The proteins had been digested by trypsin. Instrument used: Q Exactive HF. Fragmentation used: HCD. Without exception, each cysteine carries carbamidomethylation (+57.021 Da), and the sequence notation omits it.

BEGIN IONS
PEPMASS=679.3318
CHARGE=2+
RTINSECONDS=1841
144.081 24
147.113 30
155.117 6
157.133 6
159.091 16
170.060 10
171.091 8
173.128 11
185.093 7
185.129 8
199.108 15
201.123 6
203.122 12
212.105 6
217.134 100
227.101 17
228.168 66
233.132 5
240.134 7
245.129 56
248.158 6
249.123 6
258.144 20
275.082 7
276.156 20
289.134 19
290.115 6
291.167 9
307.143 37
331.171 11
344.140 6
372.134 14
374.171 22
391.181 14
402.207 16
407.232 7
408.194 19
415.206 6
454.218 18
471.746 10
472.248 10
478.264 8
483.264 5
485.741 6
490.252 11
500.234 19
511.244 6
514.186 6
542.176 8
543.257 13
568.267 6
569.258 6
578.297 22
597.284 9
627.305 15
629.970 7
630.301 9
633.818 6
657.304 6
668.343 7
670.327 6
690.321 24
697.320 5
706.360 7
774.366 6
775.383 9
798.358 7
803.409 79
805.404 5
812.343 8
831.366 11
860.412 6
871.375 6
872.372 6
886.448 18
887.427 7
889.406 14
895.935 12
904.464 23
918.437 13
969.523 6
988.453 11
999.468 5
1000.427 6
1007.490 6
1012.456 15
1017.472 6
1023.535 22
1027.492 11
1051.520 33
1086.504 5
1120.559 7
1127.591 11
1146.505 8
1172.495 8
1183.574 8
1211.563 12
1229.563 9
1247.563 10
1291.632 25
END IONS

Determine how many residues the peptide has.
A total of 11 residues.

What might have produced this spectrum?
SSRPFDLTFCK
Certainty: confident

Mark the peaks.
147.11 (y1) | 289.13 (y2-18) | 290.12 (y2-17) | 307.14 (y2) | 331.17 (b3) | 402.21 (b7^2+) | 454.22 (y3) | 597.28 (b10-18^2+) | 627.31 (y10-17^2+) | 668.34 (y5) | 670.33 (precursor-18^2+) | 690.32 (b6) | 803.41 (b7) | 886.45 (b8-18) | 887.43 (b8-17) | 904.46 (b8) | 1027.49 (y8) | 1051.52 (b9) | 1183.57 (y9) | 1211.56 (b10)
Probable second peptide in the scan: WCSLNEDYSGK, 2+, precursor 679.79. Ions: 291.17 (y3) | 569.26 (y5) | 812.34 (y7) | 1012.46 (y9) | 1172.50 (y10)